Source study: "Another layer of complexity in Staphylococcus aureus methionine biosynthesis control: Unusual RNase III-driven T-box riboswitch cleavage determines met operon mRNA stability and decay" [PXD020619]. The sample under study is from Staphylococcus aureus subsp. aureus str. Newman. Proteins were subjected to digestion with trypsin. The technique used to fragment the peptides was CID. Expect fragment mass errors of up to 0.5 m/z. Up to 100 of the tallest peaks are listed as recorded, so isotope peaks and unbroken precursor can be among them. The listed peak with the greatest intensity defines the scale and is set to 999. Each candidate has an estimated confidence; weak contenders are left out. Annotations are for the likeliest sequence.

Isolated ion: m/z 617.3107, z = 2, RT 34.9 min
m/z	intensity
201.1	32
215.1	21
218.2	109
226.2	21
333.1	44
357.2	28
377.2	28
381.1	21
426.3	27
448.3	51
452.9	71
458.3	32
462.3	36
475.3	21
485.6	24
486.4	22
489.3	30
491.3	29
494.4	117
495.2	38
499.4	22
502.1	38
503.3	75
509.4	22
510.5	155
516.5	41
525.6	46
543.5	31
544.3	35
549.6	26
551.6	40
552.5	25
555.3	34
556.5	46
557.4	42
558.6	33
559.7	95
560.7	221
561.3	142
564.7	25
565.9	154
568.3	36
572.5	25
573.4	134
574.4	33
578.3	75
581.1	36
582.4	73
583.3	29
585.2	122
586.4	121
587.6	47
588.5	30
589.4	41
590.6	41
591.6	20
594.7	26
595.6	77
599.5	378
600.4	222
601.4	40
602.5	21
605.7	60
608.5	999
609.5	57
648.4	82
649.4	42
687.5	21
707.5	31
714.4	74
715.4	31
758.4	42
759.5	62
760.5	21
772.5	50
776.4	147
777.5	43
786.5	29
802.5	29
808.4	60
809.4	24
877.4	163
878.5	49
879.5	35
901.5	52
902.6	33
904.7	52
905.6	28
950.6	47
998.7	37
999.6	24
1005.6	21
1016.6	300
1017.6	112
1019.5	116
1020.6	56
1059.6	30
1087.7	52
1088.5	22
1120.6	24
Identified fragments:
mz,ion
218.2,y2 +AK
462.3,y4 +ED
648.4,y5 +W
776.4,y6 +Q
1019.5,y8 +DK
510.5,y8^2
1120.6,y9 +T
560.7,y9^2
458.3,b4
772.5,b6 +QW
901.5,b7 +E
1016.6,b8 +D
758.4,y6-18
608.5,p-18^2
649.4,y5 isotope
777.5,y6 isotope
902.6,b7 isotope
1017.6,b8 isotope
1020.6,y8 isotope
Proposed peptides:
#1 ITDKQWEDAK [secure, 99%]
Formula: C54H84N14O19; Explained intensity: 38%; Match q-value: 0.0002; Protein: Penicillin binding protein 2 (pbpB, A0A0H3KCS5); Residues: 263-272; Organism: Staphylococcus aureus; Observed mass: 1232.607 Da